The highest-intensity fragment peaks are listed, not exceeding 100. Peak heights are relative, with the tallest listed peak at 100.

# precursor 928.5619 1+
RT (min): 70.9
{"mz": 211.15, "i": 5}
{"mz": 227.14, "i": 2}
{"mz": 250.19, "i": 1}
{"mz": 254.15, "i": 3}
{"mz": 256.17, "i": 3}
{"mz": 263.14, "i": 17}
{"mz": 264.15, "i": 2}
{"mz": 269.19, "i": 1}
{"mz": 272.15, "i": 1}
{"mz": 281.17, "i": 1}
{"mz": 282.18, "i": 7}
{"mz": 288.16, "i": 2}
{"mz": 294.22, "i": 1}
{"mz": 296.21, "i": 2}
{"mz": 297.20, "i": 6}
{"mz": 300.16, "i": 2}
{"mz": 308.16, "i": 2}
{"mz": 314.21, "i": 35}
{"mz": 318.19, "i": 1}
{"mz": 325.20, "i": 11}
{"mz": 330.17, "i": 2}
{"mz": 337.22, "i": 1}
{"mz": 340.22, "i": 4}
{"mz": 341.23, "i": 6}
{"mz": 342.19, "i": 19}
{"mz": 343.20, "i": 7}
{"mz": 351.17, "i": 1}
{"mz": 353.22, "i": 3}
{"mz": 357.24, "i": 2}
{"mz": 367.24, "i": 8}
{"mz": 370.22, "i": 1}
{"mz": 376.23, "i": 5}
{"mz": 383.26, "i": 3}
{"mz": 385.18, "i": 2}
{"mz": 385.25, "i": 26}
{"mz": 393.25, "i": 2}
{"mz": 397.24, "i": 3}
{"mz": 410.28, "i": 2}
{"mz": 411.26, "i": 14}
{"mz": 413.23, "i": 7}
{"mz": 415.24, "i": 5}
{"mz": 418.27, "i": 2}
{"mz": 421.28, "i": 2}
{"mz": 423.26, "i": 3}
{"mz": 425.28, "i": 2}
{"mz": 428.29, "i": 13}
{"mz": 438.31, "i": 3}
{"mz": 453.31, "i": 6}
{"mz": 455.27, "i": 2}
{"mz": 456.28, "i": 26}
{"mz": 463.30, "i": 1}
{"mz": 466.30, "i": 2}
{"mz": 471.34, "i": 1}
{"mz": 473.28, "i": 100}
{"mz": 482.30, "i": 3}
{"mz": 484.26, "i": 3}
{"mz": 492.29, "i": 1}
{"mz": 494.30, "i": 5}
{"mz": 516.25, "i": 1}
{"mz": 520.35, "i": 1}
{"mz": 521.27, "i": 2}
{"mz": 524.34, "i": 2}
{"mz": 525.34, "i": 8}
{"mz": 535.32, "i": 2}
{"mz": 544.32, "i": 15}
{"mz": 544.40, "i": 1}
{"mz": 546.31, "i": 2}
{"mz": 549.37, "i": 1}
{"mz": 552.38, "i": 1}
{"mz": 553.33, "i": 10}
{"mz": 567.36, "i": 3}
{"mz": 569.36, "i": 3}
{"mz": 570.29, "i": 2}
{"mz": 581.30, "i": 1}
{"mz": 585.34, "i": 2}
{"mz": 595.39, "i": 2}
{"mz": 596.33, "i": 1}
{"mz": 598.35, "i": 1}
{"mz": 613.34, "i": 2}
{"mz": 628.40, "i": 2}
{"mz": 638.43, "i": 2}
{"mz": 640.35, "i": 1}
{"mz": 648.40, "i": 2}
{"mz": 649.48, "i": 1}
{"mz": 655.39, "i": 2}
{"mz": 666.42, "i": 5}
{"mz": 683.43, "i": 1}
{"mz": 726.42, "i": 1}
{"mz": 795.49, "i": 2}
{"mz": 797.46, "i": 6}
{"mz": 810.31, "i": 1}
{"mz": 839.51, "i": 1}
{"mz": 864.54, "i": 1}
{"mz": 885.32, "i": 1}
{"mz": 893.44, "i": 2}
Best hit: SLLAAPIML, probability 75%; else TVLAAPLLM, probability 20%
Different peptides fit this precursor.
What each peak is for the leading candidate: 211.15 [int PI], 256.17 [int LAA], 263.14 [y2], 282.18 [int API], 314.21 [b3], 342.19 [int PIM], 353.22 [int LAAP], 357.24 [a4], 367.24 [b4-H2O], 376.23 [y3], 385.25 [b4], 413.23 [int APIM], 428.29 [a5], 455.27 [y4-H2O], 456.28 [b5], 473.28 [y4], 525.34 [a6], 535.32 [b6-H2O], 544.32 [y5], 553.33 [b6], 638.43 [a7], 648.40 [b7-H2O], 666.42 [b7], 797.46 [b8]

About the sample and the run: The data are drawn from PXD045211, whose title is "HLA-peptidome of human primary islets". Material from Homo sapiens was analysed. The sample: material: pancreatic islets; clinical group: non-diabetic donor; treatment: none (untreated); extract: HLA class I-bound peptides (W6/32 immunoprecipitation). No protease step here; the peptides were measured undigested. Instrument for these spectra: timsTOF SCP.